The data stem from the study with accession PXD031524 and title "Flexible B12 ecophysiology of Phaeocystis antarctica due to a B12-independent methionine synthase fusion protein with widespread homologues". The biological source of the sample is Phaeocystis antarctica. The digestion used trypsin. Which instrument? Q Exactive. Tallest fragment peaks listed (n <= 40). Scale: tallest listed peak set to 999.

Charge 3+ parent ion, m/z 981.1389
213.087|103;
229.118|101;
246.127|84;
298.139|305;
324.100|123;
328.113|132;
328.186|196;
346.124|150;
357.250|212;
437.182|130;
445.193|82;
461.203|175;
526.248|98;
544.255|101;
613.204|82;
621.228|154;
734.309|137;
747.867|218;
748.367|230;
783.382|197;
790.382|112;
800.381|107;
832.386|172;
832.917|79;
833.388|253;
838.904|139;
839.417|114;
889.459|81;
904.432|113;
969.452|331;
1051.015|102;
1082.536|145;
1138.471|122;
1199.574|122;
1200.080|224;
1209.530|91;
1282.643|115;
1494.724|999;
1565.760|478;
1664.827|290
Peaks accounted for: 213.087 internal DP, 229.118 internal VE, 298.139 internal PAE, 324.100 internal YC[+57.0215], 328.113 internal ETD-H2O, 328.186 b3, 346.124 internal ETD, 357.250 y3, 437.182 internal YC[+57.0215]I, 445.193 internal VETD, 461.203 internal PAEY, 526.248 b5-H2O, 544.255 b5, 747.867 y13++, 748.367 y13++ M+1, 783.382 y14++, 832.386 y7, 832.917 y15++, 889.459 y16++, 969.452 y8, 1051.015 y18++, 1082.536 y9, 1199.574 y21++, 1200.080 y21++ M+1, 1282.643 y11, 1494.724 y13, 1565.760 y14, 1664.827 y15
Possible sequences:
* VVETDPAEYC[+57.0215]IVAPDTVIHC[+57.0215]EGEPIK 90%
Modifications: carbamidomethylation on C10 and carbamidomethylation on C20
Calculated monoisotopic mass: 2940.3885 Da
Share of listed intensity explained: 79%
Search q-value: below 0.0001
Measured neutral mass: 2940.395 Da